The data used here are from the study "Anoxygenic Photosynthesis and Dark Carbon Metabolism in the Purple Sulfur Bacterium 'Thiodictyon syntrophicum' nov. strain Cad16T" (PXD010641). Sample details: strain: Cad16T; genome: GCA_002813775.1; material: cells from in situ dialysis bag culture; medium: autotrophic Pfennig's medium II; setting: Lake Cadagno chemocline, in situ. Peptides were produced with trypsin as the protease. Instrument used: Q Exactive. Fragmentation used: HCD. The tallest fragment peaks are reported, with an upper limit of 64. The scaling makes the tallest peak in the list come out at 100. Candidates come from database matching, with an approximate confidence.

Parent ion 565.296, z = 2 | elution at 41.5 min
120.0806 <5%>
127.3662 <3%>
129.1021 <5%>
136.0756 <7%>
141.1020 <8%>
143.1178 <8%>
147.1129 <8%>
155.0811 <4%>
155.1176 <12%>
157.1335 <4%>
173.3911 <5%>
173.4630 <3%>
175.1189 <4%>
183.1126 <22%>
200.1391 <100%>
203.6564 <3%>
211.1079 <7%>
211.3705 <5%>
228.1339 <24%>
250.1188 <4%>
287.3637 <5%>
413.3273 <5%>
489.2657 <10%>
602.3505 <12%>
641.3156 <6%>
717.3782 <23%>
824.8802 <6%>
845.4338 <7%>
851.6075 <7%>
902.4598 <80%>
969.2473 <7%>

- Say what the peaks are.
  a2 (200.1391), y9 (902.4598), b2 (228.1339), y7 (717.3782), y6 (602.3505), y5 (489.2657), y1 (147.1129), b2-NH3 (211.1079), y8 (845.4338), y1-H2O (129.1021)

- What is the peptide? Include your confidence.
  NIGQDLGDAVK - secure, 99%